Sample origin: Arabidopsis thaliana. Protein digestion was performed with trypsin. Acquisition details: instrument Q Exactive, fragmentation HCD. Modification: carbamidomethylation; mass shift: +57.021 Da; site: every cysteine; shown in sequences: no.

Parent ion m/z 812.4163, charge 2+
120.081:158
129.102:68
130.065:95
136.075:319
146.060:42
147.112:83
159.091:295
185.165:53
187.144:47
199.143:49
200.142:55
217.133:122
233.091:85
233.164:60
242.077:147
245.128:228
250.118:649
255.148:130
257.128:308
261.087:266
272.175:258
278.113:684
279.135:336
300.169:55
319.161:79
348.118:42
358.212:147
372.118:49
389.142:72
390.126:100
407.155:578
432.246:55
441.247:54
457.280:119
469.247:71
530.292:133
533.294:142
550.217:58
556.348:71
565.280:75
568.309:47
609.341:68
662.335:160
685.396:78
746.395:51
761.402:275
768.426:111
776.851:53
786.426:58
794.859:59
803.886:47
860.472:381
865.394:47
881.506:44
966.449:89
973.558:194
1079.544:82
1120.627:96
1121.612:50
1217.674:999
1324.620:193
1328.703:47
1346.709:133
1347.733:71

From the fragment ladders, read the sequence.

The precursor's neutral mass is 1622.818 Da, given m/z 812.4163 and charge 2+.

y series, read from the C-terminus, starting from water plus a proton (19.018):
y1 147.112: +128.094 = K
y3 319.161: +172.049 = a mass that would fit D + G
y4 432.246: +113.085 = L/I
y5 533.294: +101.048 = T
y6 662.335: +129.041 = E
y7 761.402: +99.067 = V
y8 860.472: +99.070 = V
y9 973.558: +113.086 = L/I
y10 1120.627: +147.069 = F
y11 1217.674: +97.047 = P
y12 1346.709: +129.035 = E
What remains between the final y ion and the whole peptide (MH+)? 277.12 = a mass that would fit N + Y

b series, N-terminal residue first, counted from a proton (1.007):
b2 278.113: +277.106 = a mass that would fit N + Y
b3 407.155: +129.042 = E

Combined: (277.106 Da)EPFLVVETL(172.049 Da)K. These steps give only the mass of each gap. L stands for leucine or isoleucine, which have the same mass.

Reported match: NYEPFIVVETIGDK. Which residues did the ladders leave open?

277.106 = NY (calculated 277.106)
172.049 = GD (calculated 172.048)
Whole peptide: calculated 1622.819 Da, measured 1622.818.

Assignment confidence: 0.99
Identified fragments:
1217.674: y11
278.113: b2
250.118: a2
407.155: b3
860.472: y8
136.075: imm Y
761.402: y7
261.087: b2-NH3
245.128: PF internal
973.558: y9
662.335: y6
120.081: imm F
358.212: PFI internal
533.294: y5
1346.709: y12
217.133: PF-CO internal
457.280: PFIV internal
390.126: b3-NH3
1120.627: y10
147.112: y1
319.161: y3
685.396: PFIVVE internal
389.142: b3-H2O
556.348: PFIVV internal
609.341: y11++
129.102: y1-H2O
432.246: y4
746.395: y13-H2O++
199.143: VV internal
1328.703: y12-H2O